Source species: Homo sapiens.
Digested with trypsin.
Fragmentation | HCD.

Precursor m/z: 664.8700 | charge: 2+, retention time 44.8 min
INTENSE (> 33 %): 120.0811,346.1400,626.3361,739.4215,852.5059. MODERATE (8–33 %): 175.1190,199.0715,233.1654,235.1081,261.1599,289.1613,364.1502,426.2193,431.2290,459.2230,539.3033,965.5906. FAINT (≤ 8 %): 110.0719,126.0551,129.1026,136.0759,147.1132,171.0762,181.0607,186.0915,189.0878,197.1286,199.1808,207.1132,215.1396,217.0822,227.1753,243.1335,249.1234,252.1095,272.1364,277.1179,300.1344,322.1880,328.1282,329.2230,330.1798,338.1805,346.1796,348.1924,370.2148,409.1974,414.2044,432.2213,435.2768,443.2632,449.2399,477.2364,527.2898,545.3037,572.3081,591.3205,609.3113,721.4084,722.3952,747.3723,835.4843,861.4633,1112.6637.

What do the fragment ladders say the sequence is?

At charge 2+, a precursor m/z of 664.8700 gives a neutral mass of 1327.725 Da.

The y series goes from the C-terminus, and its starting value is water plus a proton (19.018):
y1 175.1190: +156.1012 = R
y2 289.1613: +114.0423 = N
y3 426.2193: +137.0580 = H
y4 539.3033: +113.0840 = L/I
y5 626.3361: +87.0328 = S
y6 739.4215: +113.0854 = L/I
y7 852.5059: +113.0844 = L/I
y8 965.5906: +113.0847 = L/I
y9 1112.6637: +147.0731 = F
The gap from the last y ion to the whole peptide (MH+) is 216.07, which corresponds to a gap consistent with D + T, or E + S

b ladder as read from the N-terminus, with a proton (1.007) as the base:
b2 217.0822: +216.0749 = a gap consistent with D + T, or E + S
b3 364.1502: +147.0680 = F
b4 477.2364: +113.0862 = L/I

That gives [gap 216.0749]FLLLSLHNR; these steps do not settle the rest. L = Leu or Ile.

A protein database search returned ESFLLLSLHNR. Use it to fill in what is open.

216.0749 = ES (calculated 216.075)
Its calculated mass is 1327.725 Da, and the precursor gives 1327.725.

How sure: high
Assignments: 739.4215: y6 | 626.3361: y5 | 120.0811: imm(F) | 852.5059: y7 | 346.1400: b3-H2O | 426.2193: y3 | 364.1502: b3 | 459.2230: b4-H2O | 965.5906: y8 | 199.0715: b2-H2O | 539.3033: y4 | 175.1190: y1 | 289.1613: y2 | 233.1654: internal-FL-CO | 261.1599: internal-FL | 235.1081: internal-SF | 477.2364: b4 | 572.3081: b5-H2O | 199.1808: internal-LL-CO | 227.1753: internal-LL | 722.3952: y6-NH3 | 609.3113: y5-NH3 | 348.1924: internal-SFL | 409.1974: y3-NH3 | 217.0822: b2 | 207.1132: internal-SF-CO | 449.2399: a4 | 272.1364: y2-NH3 | 835.4843: y7-NH3 | 338.1805: internal-SLH | 110.0719: imm(H) | 330.1798: internal-SFL-H2O | 370.2148: y6++ | 252.1095: internal-HN | 721.4084: y6-H2O | 1112.6637: y9 | 189.0878: a2